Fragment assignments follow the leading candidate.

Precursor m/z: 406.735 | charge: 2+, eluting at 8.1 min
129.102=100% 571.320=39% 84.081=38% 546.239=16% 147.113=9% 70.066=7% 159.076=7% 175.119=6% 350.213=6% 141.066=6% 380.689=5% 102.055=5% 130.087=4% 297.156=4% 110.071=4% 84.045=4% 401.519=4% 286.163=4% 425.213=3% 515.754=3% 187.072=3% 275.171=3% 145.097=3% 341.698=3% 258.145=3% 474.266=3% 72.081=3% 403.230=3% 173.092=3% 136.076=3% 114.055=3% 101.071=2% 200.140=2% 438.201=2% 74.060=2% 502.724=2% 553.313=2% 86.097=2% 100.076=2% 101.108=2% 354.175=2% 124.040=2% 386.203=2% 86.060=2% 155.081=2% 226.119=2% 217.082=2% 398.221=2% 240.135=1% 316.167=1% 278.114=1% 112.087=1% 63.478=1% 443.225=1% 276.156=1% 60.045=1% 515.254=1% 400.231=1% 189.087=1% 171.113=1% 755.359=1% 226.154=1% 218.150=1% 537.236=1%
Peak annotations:
- 70.066: immonium P
- 84.045: immonium Q-NH3
- 84.081: immonium K-NH3
- 86.060: a1
- 101.071: immonium Q
- 101.108: immonium K
- 114.055: b1
- 129.102: y1-H2O
- 130.087: y1-NH3
- 147.113: y1
- 200.140: y2-H2O
- 218.150: y2
- 258.145: y3-NH3
- 275.171: y3
- 286.163: y6 2+
- 297.156: PAQ internal
- 341.698: y7-NH3 2+
- 350.213: y7 2+
- 354.175: PAQG internal
- 386.203: y4-NH3
- 398.221: p-NH3 2+
- 403.230: y4
- 425.213: PAQGA internal
- 474.266: y5
- 571.320: y6
Potential peptides:
- (ac)-AKPAQGAK [firm, 99%]
PTMs: acetylation on the N-terminus
Share of listed intensity explained: 70%
Bond coverage: 7 of 7
Taxon: Bos taurus
Precursor neutral mass: 811.455 Da

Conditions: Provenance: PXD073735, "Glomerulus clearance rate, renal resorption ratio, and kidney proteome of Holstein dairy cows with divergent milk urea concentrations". Sample: Bos taurus. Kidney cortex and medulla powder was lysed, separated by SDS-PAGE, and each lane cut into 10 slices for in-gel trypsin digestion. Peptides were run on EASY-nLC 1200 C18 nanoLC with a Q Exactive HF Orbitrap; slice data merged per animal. Experimental condition: strain: German Holstein; material: kidney cortex and medulla; medium: total mixed ration, 15% crude protein. The protein sample was treated with trypsin for digestion. Instrument of acquisition: Q Exactive HF.